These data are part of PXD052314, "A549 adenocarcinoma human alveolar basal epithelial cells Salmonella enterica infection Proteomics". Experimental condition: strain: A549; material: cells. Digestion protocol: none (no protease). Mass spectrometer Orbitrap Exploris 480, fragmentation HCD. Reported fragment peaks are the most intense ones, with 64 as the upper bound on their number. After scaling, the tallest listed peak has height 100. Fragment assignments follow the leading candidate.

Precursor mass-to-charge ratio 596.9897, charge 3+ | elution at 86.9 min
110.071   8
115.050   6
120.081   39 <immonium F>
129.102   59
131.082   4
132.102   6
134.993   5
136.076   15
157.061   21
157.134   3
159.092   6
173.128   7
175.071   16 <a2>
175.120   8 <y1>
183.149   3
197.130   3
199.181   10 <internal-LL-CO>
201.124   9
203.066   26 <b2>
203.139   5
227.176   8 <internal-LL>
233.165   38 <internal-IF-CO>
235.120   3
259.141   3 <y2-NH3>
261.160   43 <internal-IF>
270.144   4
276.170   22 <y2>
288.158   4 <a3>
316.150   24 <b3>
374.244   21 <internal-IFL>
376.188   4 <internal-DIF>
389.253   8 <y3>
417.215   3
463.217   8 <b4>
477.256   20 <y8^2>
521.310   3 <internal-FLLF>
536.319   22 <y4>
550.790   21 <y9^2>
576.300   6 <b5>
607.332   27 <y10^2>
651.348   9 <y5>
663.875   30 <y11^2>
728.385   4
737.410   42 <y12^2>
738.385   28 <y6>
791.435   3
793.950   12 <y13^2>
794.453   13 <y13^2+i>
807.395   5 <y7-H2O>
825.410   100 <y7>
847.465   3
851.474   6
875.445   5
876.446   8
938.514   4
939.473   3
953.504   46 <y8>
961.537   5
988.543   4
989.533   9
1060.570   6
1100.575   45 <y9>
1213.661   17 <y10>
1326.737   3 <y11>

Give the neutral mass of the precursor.
1787.947 Da. Working: subtract the proton mass 1.00728 from the m/z, then multiply by 3.

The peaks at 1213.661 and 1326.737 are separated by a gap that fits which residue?
That is a gap of 113.076, so it matches leucine or isoleucine (L/I) (residue mass 113.084).

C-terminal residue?
R = arginine.

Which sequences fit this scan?
SDIFLLFKSSDFITR, probability 99%

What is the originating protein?
Translation initiation factor eIF2 assembly protein (CDC123, O75794, Homo sapiens), residues 128 to 142.

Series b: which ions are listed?
b2, b3, b4 and b5.

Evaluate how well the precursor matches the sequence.
The deviation from the calculated m/z of 596.9892 is +0.8 ppm.